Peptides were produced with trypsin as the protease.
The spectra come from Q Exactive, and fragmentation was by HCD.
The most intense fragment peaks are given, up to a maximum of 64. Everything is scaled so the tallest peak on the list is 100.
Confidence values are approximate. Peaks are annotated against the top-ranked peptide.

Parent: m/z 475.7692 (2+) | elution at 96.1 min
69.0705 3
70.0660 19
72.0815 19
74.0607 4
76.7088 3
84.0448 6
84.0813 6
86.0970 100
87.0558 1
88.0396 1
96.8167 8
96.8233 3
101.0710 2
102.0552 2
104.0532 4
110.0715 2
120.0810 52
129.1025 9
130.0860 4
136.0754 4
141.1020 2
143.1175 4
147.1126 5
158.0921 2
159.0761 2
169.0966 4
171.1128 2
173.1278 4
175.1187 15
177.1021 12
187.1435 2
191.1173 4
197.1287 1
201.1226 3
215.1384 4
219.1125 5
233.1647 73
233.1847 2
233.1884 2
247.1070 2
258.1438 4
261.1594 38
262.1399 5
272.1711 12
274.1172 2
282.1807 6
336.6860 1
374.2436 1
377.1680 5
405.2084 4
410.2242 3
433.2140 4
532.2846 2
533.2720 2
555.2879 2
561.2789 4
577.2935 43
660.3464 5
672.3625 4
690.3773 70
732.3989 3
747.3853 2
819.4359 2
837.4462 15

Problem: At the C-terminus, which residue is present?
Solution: Arginine, i.e. R.

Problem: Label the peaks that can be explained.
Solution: 74.0607 immonium T, 84.0448 immonium E-H2O, 86.0970 immonium L/I, 102.0552 immonium E, 120.0810 immonium F, 158.0921 y1-NH3+, 175.1187 y1+, 187.1435 internal-LT-CO, 197.1287 internal-LT-H2O, 215.1384 internal-LT, 233.1647 a2+, 261.1594 b2+, 336.6860 y6-H2O++, 374.2436 b3+, 405.2084 y3+, 410.2242 y7-H2O++, 577.2935 y5+, 672.3625 y6-H2O+, 690.3773 y6+, 819.4359 y7-H2O+, 837.4462 y7+

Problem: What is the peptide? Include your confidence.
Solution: IFLTATER, probability 98%

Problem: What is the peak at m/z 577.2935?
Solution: What appears at m/z 577.2935 is y5+, namely the last 5 residues (TATER), charge 1+.

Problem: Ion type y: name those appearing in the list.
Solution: y1, y3, y5, y6 and y7.